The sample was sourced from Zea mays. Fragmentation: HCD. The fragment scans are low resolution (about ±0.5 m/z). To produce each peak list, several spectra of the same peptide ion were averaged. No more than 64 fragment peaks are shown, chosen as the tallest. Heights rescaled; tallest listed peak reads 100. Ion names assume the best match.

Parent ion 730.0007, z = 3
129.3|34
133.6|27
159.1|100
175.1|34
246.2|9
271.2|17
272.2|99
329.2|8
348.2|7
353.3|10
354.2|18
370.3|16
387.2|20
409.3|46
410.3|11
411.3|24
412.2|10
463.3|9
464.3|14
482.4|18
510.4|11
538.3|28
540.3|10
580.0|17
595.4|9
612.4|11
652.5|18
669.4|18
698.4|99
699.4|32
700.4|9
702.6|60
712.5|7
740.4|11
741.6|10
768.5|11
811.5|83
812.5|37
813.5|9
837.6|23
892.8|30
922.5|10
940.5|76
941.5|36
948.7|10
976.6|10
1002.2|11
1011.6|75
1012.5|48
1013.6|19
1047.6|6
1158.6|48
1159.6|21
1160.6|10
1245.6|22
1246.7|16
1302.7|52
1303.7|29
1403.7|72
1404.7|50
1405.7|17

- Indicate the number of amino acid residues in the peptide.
  19 residues in total.

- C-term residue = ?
  Arginine, symbol R.

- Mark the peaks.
    175.1 y(1)
  272.2 y(2)
  409.3 y(3)
  538.3 y(4)
  698.4 y(5)
  811.5 y(6)
  940.5 y(7)
  1011.6 y(8)
  1158.6 y(9)
  580.0 y(9)(2+)
  1245.6 y(10)
  1302.7 y(11)
  1403.7 y(12)
  702.6 y(12)(2+)
  837.6 y(15)(2+)
  387.2 b(3)
  922.5 y(7)-H2O
  612.4 b(5)-NH3
  669.4 b(6)-NH3
  159.1 imm(W)
  410.3 y(3) iso1
  699.4 y(5) iso1
  812.5 y(6) iso1
  941.5 y(7) iso1
  1012.5 y(8) iso1
  1246.7 y(10) iso1
  1303.7 y(11) iso1
  1404.7 y(12) iso1

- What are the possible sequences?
  1) WAEQNGVTGSFAELC[+57.0215]EHPR 0.99

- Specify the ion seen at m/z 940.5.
  m/z 940.5 is y(7): the last 7 residues (ELCEHPR), charge 1+.

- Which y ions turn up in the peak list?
  y1, y2, y3, y4, y5, y6, y7, y8, y9, y10, y11, y12 and y15.

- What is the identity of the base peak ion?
  mz=159.1; ion=imm(W); description=the immonium ion of tryptophan